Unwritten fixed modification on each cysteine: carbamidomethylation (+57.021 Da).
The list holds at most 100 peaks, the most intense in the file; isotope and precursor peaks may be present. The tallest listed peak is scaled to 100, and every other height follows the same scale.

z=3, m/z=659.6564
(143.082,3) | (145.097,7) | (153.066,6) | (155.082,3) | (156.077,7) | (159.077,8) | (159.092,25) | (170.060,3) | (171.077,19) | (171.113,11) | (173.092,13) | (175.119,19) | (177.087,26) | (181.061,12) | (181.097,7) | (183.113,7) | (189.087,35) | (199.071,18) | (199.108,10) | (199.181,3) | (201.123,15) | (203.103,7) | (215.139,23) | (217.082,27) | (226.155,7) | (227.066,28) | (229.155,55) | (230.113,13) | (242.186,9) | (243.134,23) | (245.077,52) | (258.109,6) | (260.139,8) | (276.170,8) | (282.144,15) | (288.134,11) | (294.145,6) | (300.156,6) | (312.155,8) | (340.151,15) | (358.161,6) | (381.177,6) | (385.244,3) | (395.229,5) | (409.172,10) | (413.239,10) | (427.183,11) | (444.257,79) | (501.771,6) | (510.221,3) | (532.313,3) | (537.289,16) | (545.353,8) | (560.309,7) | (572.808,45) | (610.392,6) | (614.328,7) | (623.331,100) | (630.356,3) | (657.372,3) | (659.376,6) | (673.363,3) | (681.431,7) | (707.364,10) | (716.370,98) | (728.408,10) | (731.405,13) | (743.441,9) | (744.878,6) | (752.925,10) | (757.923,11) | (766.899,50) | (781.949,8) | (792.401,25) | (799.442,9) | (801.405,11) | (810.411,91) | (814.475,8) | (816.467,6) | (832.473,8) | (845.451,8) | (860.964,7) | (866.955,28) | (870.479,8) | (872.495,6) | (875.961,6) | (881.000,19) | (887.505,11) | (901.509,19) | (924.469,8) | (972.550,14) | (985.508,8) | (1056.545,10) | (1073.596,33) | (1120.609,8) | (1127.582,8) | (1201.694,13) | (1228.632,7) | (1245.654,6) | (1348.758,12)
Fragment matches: internal-AA 143.082; internal-TA-CO 145.097; internal-TA-H2O 155.082; immonium W 159.092; internal-ST-H2O 171.077; internal-TA 173.092; y1 175.119; internal-LS-H2O 183.113; internal-ST 189.087; internal-LS 201.123; internal-IT 215.139; a2 217.082; b2-H2O 227.066; internal-EI 243.134; b2 245.077; internal-AAD 258.109; internal-TW-CO 260.139; internal-TW 288.134; b3-H2O 340.151; b3 358.161; b4-H2O 427.183; y8²⁺ 444.257; y9²⁺ 501.771; y10²⁺ 537.289; y4 545.353; y11²⁺ 572.808; y12-H2O²⁺ 614.328; y12²⁺ 623.331; y5-NH3 657.372; y13-H2O²⁺ 707.364; y13²⁺ 716.370; y6-NH3 728.408; y14²⁺ 766.899; y7-NH3 799.442; y15-H2O²⁺ 801.405; y15²⁺ 810.411; y7 816.467; y16²⁺ 866.955; y8-NH3 870.479; y8 887.505; y17²⁺ 924.469; y9-NH3 985.508; y10-NH3 1056.545; y11-NH3 1127.582; y12-NH3 1228.632; y12 1245.654
Candidate sequences:
1) EDLSTWTAADAAAEITRR - 90%
PTMs: none
Molecular formula: C83H133N25O31
Monoisotopic mass: 1975.9599 Da
Precursor error: -6.3 ppm
Share of listed intensity explained: 64%
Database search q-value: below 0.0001
Organism: Mus musculus
Observed mass: 1975.947 Da

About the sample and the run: Prep note: protease digestion skipped. These spectra were measured on Q Exactive.